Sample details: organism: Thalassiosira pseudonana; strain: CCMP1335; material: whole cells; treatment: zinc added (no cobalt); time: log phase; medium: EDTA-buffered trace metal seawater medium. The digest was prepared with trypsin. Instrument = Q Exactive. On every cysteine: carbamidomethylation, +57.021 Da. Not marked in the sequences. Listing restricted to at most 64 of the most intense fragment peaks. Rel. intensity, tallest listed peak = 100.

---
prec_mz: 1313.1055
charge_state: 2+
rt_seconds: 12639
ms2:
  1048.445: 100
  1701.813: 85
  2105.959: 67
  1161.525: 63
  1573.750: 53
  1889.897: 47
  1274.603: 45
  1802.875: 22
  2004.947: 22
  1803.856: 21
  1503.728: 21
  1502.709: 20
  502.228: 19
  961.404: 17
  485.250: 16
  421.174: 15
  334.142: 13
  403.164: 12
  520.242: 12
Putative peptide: AFDSVTDSTGAADLLISSMEEFYR - 99%
Calculated monoisotopic mass: 2624.1952 Da | Precursor error: +0.5 ppm | Backbone bonds with an ion: 14 of 23 | Neutral mass: 2624.196 Da | Residues the ladder does not order: A1-D3, G10-A11, D13-L14, S18-E21, F22-R24
Labelled peaks:
ion	m/z
b3	334.142
b4-H2O	403.164
b4	421.174
y3	485.250
b5-H2O	502.228
b5	520.242
y7	961.404
y8	1048.445
y9	1161.525
y10	1274.603
y12	1502.709
y13	1573.750
y15	1701.813
y16	1802.875
y17	1889.897
y18	2004.947
y19	2105.959